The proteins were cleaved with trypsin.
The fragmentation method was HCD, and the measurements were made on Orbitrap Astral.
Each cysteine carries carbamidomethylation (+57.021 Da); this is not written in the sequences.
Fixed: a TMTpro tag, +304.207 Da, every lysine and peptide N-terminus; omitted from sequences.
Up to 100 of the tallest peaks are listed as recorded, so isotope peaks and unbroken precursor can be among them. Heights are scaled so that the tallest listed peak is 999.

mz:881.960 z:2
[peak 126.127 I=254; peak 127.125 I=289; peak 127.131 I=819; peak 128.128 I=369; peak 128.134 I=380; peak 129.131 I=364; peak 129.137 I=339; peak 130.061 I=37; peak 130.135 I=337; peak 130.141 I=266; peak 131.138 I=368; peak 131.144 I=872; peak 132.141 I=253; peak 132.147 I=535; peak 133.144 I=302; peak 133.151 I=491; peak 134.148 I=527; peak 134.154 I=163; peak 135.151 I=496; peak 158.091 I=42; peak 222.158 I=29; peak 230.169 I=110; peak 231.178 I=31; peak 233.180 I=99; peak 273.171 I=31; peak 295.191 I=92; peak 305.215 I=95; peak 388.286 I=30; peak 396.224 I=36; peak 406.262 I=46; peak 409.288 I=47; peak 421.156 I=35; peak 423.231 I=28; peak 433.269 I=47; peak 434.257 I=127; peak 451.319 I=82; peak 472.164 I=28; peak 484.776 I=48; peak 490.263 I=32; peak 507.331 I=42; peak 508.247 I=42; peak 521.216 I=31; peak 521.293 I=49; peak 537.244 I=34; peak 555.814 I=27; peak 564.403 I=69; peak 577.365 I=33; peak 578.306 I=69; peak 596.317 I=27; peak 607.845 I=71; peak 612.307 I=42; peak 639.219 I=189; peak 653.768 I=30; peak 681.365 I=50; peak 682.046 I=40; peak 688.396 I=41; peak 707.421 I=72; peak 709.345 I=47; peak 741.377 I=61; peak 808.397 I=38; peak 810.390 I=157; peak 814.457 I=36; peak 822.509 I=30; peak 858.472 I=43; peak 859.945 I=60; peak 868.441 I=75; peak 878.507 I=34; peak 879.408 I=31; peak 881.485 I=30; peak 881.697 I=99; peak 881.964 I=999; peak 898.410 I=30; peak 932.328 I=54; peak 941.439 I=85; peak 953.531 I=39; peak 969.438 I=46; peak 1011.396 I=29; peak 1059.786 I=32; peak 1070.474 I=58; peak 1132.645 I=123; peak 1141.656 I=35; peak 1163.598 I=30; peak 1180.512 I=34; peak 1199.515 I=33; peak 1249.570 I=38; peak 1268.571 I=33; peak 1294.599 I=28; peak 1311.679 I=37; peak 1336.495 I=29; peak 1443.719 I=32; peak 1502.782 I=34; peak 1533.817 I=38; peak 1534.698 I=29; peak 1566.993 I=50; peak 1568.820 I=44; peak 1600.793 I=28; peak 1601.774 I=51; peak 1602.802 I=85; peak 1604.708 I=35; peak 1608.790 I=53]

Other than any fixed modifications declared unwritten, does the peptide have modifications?
No, none to report.

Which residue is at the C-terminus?
Lysine, symbol K.

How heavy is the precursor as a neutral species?
The calculation (m/z − 1.00728) × 2 returns 1761.905 Da.

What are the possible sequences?
ESGMTMEELK
ID confidence: very strong, 99%

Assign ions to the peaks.
451.319 → y1
564.403 → y2
953.531 → y5
434.257 → b1
521.293 → b2
578.306 → b3
709.345 → b4
810.390 → b5
941.439 → b6
1070.474 → b7
1199.515 → b8
1311.679 → y9-H2O
1294.599 → b9-H2O
406.262 → a1
881.964 → parent²⁺
421.156 → internal GMTM
305.215 → tag ion
126.127 → reporter ion
127.125 → reporter ion
127.131 → reporter ion
128.128 → reporter ion
128.134 → reporter ion
129.131 → reporter ion
129.137 → reporter ion
130.135 → reporter ion
130.141 → reporter ion
131.138 → reporter ion
131.144 → reporter ion
132.141 → reporter ion
132.147 → reporter ion
133.144 → reporter ion
133.151 → reporter ion
134.148 → reporter ion
134.154 → reporter ion
135.151 → reporter ion

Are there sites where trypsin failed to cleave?
None were missed.

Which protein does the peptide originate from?
C4b-binding protein beta chain (C4BPB, P20851), residues 228 to 237.

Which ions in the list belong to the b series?
b1, b2, b3, b4, b5, b6, b7 and b8.

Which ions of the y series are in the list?
y1, y2 and y5.